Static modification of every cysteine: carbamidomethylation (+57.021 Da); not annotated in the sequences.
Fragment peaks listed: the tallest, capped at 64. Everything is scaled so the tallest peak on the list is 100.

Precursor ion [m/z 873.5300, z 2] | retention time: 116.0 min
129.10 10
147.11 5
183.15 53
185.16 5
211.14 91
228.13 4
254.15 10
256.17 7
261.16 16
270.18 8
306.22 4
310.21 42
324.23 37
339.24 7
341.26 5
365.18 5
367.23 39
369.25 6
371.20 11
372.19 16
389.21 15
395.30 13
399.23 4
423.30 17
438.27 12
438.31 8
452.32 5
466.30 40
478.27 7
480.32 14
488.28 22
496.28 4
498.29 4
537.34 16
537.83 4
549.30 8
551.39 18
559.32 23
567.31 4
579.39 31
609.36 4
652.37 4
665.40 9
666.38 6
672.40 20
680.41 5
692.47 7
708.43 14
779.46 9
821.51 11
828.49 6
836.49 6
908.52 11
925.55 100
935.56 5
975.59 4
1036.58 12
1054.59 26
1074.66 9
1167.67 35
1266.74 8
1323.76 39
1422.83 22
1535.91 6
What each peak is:
147.11: y1+
261.16: y2+
389.21: y3+
488.28: y4+
559.32: y5+
672.40: y6+
828.49: y8+
925.55: y9+
1054.59: y10+
1167.67: y11+
1266.74: y12+
1323.76: y13+
1422.83: y14+
1535.91: y15+
211.14: b2+
324.23: b3+
423.30: b4+
480.32: b5+
579.39: b6+
692.47: b7+
821.51: b8+
975.59: b10+
1074.66: b11+
129.10: y1-H2O+
371.20: y3-H2O+
372.19: y3-NH3+
908.52: y9-NH3+
1036.58: y10-H2O+
306.22: b3-H2O+
183.15: a2+
395.30: a4+
452.32: a5+
551.39: a6+
228.13: internal VQ
254.15: internal PGV
256.17: internal VGV
270.18: internal IVG
310.21: internal PIV
367.23: internal PIVG
369.25: internal IVGV
399.23: internal GVIE
438.27: internal PGVLA
466.30: internal PIVGV
537.34: internal PGVLAV
Top candidate: IPIVGVIEPGVLAVQNK
Match confidence: very high, 99%
Calculated monoisotopic mass: 1745.0451 Da
Mass error: +0.2 ppm
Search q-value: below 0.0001
Taxon: Helicobacter cinaedi
Observed mass: 1745.045 Da
Order not fixed by the main ion series: I1-P2

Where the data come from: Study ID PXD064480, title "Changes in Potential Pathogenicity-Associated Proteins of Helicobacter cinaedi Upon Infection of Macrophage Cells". Organism(s): Helicobacter cinaedi CCUG 18818 = ATCC BAA-847. Sample conditions: strain: ATCC BAA-847. Proteolytic enzyme: trypsin. Run on Q Exactive HF.